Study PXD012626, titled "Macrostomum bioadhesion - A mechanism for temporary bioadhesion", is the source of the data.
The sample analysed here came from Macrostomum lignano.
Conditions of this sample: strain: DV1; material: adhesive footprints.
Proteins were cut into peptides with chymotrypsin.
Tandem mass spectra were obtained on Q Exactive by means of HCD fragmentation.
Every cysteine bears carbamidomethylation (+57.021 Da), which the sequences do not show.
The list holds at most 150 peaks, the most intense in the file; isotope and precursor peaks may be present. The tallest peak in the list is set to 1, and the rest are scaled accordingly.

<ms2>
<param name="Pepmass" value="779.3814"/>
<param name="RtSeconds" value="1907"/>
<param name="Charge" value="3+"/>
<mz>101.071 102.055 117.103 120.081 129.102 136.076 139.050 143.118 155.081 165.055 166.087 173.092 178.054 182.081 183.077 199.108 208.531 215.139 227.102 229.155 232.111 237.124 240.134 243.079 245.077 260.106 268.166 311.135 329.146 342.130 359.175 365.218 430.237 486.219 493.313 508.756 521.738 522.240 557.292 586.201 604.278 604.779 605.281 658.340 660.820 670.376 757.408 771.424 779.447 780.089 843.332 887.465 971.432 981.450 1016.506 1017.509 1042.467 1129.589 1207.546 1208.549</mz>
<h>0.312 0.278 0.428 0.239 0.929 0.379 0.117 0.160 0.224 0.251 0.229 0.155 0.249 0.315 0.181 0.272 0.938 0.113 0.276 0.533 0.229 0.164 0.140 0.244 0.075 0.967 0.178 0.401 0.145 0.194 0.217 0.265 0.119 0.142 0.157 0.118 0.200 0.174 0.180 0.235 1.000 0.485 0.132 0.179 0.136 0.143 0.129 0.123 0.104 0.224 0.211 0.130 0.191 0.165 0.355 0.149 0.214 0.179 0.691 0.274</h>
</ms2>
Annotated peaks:
- y1 +F, 166.09
- y2 +A, 237.12
- y3 +K, 365.22
- y4 +K, 493.31
- y8, 981.45
- y10 +PE, 1207.55
- y10++, 604.28
- y11++ +L, 660.82
- b2 +VC, 260.11
- b3 +V, 359.18
- b8, 887.47
- b9 +E, 1016.51
- b9++, 508.76
- b10 +L, 1129.59
- a2, 232.11
- int(PED), 342.13
- int(PEDED), 586.20
- imm(E), 102.06
- imm(F), 120.08
- y10++ iso1, 604.78
- y10++ iso2, 605.28
- b9 iso1, 1017.51
- y10 iso1, 1208.55
Leading candidate: VCVTKEGLELPEDEDEKKAF - almost certain, 99%
Modified residues: only the fixed ones
Elemental formula: C101H162N24O37S
Error: -1.3 ppm
Matched intensity: 43%
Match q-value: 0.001
Measured neutral mass: 2335.122 Da